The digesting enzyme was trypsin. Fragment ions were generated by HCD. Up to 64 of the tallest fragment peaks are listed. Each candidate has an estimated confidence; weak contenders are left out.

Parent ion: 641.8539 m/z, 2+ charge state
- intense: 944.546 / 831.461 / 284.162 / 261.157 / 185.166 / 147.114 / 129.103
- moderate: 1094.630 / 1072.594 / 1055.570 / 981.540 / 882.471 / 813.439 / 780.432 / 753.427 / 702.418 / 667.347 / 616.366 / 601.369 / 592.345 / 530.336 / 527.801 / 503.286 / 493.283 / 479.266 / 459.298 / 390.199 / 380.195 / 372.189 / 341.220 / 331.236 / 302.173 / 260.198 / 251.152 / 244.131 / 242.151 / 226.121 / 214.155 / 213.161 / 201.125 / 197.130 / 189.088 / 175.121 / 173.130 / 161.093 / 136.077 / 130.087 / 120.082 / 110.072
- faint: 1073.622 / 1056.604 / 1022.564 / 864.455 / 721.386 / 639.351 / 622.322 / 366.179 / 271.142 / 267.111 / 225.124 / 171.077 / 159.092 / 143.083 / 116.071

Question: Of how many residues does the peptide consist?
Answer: Length: 11 residues.

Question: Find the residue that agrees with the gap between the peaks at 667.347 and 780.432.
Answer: The difference is 113.085, which corresponds to leucine or isoleucine (L/I), residue mass 113.084.

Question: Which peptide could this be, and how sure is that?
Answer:
  TSLVEHLLENK - 0.99

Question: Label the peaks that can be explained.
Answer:
147.114,y1
261.157,y2
390.199,y3
503.286,y4
616.366,y5
753.427,y6
882.471,y7
981.540,y8
1094.630,y9
189.088,b2
302.173,b3
667.347,b6
780.432,b7
1022.564,b9
129.103,y1-18
130.087,y1-17
244.131,y2-17
372.189,y3-18
864.455,y7-18
171.077,b2-18
284.162,b3-18
161.093,a2
639.351,a6
366.179,internal VEH
380.195,internal EHL
479.266,internal LVEH
493.283,internal EHLL
110.072,Imm-H

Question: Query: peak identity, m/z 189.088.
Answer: The peak at m/z 189.088 is the ion b2, which here means the first 2 residues (TS), charge 1+.

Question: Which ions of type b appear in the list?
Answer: b2, b3, b6, b7 and b9.

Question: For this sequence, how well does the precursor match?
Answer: Expected m/z 641.8537; deviation +0.3 ppm.